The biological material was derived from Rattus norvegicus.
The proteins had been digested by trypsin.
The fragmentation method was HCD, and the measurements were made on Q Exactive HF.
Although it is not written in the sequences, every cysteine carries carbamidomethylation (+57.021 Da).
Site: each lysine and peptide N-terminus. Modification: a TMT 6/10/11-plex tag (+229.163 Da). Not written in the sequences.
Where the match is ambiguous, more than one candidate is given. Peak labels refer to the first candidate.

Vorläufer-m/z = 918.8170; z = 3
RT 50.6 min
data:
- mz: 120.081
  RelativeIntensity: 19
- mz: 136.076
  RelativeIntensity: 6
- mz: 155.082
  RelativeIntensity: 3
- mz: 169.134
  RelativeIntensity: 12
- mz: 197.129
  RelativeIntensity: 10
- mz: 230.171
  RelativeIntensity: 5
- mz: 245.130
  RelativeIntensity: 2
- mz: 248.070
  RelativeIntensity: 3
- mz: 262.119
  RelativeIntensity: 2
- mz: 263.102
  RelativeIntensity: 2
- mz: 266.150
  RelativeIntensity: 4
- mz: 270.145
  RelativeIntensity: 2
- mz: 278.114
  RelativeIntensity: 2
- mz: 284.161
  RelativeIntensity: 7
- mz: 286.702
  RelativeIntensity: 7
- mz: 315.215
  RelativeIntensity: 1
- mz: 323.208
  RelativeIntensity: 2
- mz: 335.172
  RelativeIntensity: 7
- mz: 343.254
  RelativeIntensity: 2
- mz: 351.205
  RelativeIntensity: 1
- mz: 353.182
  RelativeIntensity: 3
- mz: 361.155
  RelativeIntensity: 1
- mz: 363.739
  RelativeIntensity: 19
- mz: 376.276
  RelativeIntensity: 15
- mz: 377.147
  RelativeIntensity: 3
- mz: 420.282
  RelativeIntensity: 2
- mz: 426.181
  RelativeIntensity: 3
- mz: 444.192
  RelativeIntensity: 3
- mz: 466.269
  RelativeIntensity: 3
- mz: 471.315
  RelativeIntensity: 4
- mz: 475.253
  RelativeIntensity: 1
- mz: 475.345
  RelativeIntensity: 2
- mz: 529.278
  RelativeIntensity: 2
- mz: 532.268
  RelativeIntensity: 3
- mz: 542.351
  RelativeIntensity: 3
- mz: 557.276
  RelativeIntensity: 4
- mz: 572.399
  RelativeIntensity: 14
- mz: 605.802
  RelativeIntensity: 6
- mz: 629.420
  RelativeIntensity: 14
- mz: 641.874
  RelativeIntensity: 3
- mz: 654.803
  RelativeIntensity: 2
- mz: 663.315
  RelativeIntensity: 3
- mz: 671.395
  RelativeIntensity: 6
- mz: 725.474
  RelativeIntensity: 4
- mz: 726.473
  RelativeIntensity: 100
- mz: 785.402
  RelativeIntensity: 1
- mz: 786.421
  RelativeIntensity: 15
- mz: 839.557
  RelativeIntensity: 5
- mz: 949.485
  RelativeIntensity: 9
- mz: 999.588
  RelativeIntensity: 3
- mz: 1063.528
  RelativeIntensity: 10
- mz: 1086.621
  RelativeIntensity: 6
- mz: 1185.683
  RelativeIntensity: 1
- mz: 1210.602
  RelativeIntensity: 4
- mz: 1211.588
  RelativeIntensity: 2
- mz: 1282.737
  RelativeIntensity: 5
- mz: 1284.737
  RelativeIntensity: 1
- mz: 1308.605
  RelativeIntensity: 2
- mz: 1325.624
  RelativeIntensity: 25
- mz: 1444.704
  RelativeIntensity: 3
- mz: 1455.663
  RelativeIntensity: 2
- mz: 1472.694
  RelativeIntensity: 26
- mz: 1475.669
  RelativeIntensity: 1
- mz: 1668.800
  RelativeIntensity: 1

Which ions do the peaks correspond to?
y(1)	376.276
y(2)	475.345
y(3)	572.399
y(3)(2+)	286.702
y(4)	629.420
y(4)(2+)	315.215
y(5)	726.473
y(5)(2+)	363.739
y(6)	839.557
y(6)(2+)	420.282
y(7)	999.588
y(8)	1086.621
y(9)	1185.683
y(10)	1282.737
y(10)(2+)	641.874
b(1)	343.254
b(2)	471.315
b(3)	542.351
b(4)	671.395
b(5)	786.421
b(6)	949.485
b(7)	1063.528
b(8)	1210.602
b(9)	1325.624
b(10)	1472.694
b(12)	1668.800
b(9)-NH3	1308.605
b(10)-NH3	1455.663
a(10)	1444.704
internal PG	155.082
internal PV-CO	169.134
internal PV	197.129
internal FP	245.130
internal SC	248.070
internal NF	262.119
internal FD	263.102
internal PVS-H2O	266.150
internal YN	278.114
internal PVS	284.161
internal PGPV	351.205
internal SCL	361.155
internal NFD	377.147
internal PVSC	444.192
internal PVSCL	557.276
immonium F	120.081
immonium Y	136.076
intact tag	230.171

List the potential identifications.
LQAEDYNFDFPVSCLPGPVK - 0.99